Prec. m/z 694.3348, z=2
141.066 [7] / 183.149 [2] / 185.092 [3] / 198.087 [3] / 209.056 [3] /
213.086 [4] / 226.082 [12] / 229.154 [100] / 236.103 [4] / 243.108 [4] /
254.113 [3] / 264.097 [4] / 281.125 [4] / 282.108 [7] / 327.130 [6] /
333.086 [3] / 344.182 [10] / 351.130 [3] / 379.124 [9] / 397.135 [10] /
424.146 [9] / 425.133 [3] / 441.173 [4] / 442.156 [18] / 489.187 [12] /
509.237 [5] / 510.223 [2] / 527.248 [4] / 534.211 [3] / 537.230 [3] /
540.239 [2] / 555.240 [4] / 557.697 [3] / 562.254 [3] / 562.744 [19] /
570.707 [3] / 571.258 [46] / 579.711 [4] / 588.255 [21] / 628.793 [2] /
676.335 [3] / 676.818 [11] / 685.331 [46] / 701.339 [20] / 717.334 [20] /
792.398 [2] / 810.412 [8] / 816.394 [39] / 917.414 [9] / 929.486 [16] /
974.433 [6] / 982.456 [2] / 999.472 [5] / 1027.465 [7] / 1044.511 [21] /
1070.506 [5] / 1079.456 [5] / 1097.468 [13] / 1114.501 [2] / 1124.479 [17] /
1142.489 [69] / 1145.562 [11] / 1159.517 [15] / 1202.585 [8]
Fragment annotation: 229.154 (y2); 344.182 (y3); 717.334 (y6); 816.394 (y7); 929.486 (y8); 1044.511 (y9); 1145.562 (y10); 1202.585 (y11); 243.108 (b2); 1159.517 (b10); 628.793 (b11(2+)); 226.082 (b2-17); 327.130 (b3-17); 441.173 (b4-18); 442.156 (b4-17); 555.240 (b5-17); 810.412 (b7-17); 1027.465 (b9-17); 1142.489 (b10-17); 571.258 (b10-18(2+)); 685.331 (precursor-18(2+)); 185.092 (int DP-28); 213.086 (int DP); 333.086 (int GC(+57.02)D); 489.187 (int RGC(+57.02)D)
Candidate: (+57.02)-QGTDIVRGC(+57.02)DPL
Probability: 0.40

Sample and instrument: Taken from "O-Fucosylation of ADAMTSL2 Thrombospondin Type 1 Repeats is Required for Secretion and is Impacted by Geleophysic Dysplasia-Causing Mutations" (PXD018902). The sample material stems from Mus musculus. The sample: strain: HEK293T (expression host); material: purified recombinant ADAMTSL2-Myc-6xHis protein. Proteins were proteolysed with chymotrypsin. MS instrument: Q Exactive | fragmentation: HCD.